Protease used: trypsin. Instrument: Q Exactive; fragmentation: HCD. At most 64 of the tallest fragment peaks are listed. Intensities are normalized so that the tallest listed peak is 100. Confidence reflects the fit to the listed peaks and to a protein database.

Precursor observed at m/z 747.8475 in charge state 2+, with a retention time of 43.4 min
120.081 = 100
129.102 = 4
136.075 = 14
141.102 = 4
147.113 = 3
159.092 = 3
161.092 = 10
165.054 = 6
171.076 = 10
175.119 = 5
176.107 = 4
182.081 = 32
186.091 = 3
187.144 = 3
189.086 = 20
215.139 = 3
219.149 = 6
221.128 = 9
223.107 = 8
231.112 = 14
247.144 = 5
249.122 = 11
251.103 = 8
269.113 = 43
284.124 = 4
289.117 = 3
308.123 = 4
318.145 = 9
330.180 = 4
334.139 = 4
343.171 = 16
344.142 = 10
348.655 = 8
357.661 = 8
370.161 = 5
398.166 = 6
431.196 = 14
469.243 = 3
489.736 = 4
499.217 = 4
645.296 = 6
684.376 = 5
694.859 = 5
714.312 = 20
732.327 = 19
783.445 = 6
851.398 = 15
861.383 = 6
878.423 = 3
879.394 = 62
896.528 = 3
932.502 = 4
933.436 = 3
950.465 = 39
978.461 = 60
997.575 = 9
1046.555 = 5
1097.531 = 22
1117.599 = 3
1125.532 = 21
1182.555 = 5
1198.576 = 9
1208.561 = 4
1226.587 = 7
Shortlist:
  RADGSGTSFVFTSY, probability 0.99
Elemental formula: C66H95N17O23 | Calculated monoisotopic mass: 1493.6787 Da | Measured neutral mass: 1493.680 Da | Cleavage: one end was not made by the enzyme | Residues whose order the peaks leave open: R1-D3, G4-T7
Peak assignments: 120.081 = imm. F, 136.075 = imm. Y, 161.092 = int(TS-28), 171.076 = int(TS-18), 182.081 = y1, 189.086 = int(TS), 219.149 = int(FV-28), 221.128 = int(FT-28), 231.112 = int(FT-18), 247.144 = int(FV), 249.122 = int(FT), 251.103 = y2-18, 269.113 = y2, 343.171 = b3, 357.661 = b8-18^2, 370.161 = y3, 431.196 = b9-18^2, 489.736 = b10^2, 499.217 = y4-18, 645.296 = b7, 714.312 = b8-18, 732.327 = b8, 851.398 = a9, 861.383 = b9-18, 879.394 = b9, 933.436 = y8-18, 950.465 = a10, 978.461 = b10, 1097.531 = a11, 1125.532 = b11, 1208.561 = b12-18, 1226.587 = b12